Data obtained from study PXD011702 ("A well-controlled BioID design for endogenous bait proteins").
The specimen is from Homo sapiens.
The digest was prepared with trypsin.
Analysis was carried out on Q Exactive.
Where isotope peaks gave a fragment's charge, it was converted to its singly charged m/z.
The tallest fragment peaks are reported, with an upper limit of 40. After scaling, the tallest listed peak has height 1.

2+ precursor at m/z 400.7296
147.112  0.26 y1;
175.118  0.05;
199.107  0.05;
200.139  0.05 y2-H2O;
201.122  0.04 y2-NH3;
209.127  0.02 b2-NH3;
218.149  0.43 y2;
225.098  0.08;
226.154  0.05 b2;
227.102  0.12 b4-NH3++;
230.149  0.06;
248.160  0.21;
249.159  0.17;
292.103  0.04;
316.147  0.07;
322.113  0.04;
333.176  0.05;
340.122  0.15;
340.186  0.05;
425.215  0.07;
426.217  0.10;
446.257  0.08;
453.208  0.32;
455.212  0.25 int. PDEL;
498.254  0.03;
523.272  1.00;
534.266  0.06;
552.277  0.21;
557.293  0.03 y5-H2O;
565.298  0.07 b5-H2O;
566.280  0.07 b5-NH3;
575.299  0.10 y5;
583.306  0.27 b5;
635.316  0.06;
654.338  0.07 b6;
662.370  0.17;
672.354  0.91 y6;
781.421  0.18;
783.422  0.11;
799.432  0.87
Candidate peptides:
1. KPDELAK, good, 90%
Mods: none; Chemical formula: C35H61N9O12; Calculated mass: 799.4440 Da; Precursor error: +0.8 ppm; Share of listed intensity explained: 39%; Protein: SPATS2-like protein (SPATS2L, Q9NUQ6); Residues: 209-215; Termini: one end was not made by the enzyme